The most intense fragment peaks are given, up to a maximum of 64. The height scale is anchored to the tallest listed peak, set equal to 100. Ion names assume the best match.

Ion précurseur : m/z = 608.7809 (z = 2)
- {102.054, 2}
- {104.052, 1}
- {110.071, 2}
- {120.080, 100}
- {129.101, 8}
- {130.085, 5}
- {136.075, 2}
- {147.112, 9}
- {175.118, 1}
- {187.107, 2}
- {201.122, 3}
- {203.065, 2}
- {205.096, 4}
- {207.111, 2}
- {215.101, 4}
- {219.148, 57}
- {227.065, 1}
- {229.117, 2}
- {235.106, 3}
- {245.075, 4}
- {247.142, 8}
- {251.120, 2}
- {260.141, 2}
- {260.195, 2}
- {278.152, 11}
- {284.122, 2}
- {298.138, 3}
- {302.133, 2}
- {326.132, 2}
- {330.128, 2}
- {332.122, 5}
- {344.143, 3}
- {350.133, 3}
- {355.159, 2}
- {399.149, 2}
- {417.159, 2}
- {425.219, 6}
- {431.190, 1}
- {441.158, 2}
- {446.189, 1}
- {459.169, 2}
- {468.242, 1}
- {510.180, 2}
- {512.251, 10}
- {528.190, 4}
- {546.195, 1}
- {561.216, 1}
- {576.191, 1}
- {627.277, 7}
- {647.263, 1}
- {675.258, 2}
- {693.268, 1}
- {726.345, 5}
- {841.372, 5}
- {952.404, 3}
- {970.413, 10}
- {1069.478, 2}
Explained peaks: 147.112 -> y1; 278.152 -> y2; 425.219 -> y3; 512.251 -> y4; 627.277 -> y5; 726.345 -> y6; 841.372 -> y7; 970.413 -> y8; 1069.478 -> y9; 247.142 -> b2; 129.101 -> y1-H2O; 130.085 -> y1-NH3; 260.141 -> y2-H2O; 355.159 -> y6-NH3++; 952.404 -> y8-H2O; 219.148 -> a2; 187.107 -> internal DV-CO; 201.122 -> internal VE-CO; 203.065 -> internal DS; 207.111 -> internal SF-CO; 215.101 -> internal DV; 227.065 -> internal ED-H2O; 229.117 -> internal VE; 235.106 -> internal SF; 245.075 -> internal ED; 284.122 -> internal VDS-H2O; 302.133 -> internal VDS; 326.132 -> internal VED-H2O; 330.128 -> internal DVD; 332.122 -> internal DSF-H2O; 344.143 -> internal VED; 350.133 -> internal DSF; 417.159 -> internal DVDS; 459.169 -> internal EDVD; 102.054 -> E immonium; 104.052 -> M immonium; 120.080 -> F immonium
Top hit: FVEDVDSFMK (confidence 99%)
Modified residues: none
Elemental formula: C55H81N11O18S
Intensity explained: 89%
Cleavages seen: 9 of 9
Protein: Prefoldin subunit 3 (VBP1, P61758)
Residues: 30-39
Organism: Homo sapiens
Measured neutral mass: 1215.547 Da

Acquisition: Sample origin: Homo sapiens. Conditions of this sample: clinical group: histologically normal; time: adult; material: CD4+ T cells; extract: basic reversed-phase peptide fractionation; method: basic reversed-phase fractionation, LTQ Orbitrap Velos; fraction: 10. Tandem mass spectra were obtained by HCD.